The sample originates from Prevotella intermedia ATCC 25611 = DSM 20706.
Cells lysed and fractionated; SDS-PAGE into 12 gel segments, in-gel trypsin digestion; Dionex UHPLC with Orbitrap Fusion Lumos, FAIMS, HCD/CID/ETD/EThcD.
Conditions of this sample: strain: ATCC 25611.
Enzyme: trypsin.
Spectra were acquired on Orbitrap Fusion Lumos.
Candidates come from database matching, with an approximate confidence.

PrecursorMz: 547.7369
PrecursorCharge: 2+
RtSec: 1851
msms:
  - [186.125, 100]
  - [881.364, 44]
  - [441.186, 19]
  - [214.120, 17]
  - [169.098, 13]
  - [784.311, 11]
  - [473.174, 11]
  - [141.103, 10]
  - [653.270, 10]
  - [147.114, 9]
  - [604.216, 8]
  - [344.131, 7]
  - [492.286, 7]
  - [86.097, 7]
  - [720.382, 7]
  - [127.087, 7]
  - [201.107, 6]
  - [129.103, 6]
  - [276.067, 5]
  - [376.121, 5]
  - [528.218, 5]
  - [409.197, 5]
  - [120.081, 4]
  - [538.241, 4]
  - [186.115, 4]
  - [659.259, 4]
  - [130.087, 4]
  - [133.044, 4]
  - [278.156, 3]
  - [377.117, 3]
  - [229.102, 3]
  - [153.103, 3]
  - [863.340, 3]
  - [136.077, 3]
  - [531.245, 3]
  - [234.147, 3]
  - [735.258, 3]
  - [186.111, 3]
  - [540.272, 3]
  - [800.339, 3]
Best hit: NVPMDEMMK (prob. 0.99)
Molecular formula: C44H75N11O15S3 | Calculated mass: 1093.4606 Da | Precursor mass error: -1.3 ppm | Intensity explained: 72% | Bond coverage: 7 of 8 | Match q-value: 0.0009
Labelled peaks: y1-H2O at 129.103, y1-NH3 at 130.087, y1 at 147.114, a2 at 186.125, internal PM-CO at 201.107, b2 at 214.120, internal PM at 229.102, y2 at 278.156, internal PMD at 344.131, internal MDE at 376.121, y3 at 409.197, y7²⁺ at 441.186, internal PMDE at 473.174, y4 at 538.241, internal PMDEM at 604.216, y5 at 653.270, internal PMDEMM at 735.258, y6 at 784.311, y7 at 881.364